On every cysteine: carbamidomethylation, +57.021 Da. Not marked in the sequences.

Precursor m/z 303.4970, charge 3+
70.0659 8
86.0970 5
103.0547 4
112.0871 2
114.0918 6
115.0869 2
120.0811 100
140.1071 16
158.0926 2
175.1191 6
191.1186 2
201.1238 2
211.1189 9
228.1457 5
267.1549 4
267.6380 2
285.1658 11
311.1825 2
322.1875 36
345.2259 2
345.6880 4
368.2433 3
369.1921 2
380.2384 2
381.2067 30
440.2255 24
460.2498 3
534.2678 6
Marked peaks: immonium P (70.0659) | immonium R-17 (112.0871) | immonium F (120.0811) | y1-17 (158.0926) | y1 (175.1191) | a2 (191.1186) | int. AR (228.1457) | y4(2+) (267.6380) | y2 (322.1875) | y5(2+) (345.6880) | y6(2+) (381.2067) | int. ARPD (440.2255) | y4 (534.2678)
Ranked matches:
#1 FARPDFR (confidence 0.99)
Mods: none; Formula: C42H61N13O10; Precursor mass error: +3.0 ppm; Intensity explained: 76%; Backbone bonds with an ion: 5 of 6; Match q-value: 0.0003; Protein: PRA1 family protein 3 (Arl6ip5, Q8R5J9); Protein positions: 21-27; Taxon: Mus musculus; Order not shown by the fragments: P4-D5

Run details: Taxonomy: Mus musculus. Ten commonly used mouse syngeneic tumor models were characterised by proteomics, alongside genomics and transcriptomics, to compare them with human tumors for immuno-oncology model selection. Cells grown in vitro and tumors grown in immunocompetent strain-matched mice were split into membrane-enriched and soluble fractions. These runs are membrane fractions, one per model. Experimental condition: strain: EMT6; tumor type: breast cancer; extract: membrane-enriched fraction. Digestion was done with trypsin. Fragment spectra were generated by HCD and measured on Q Exactive.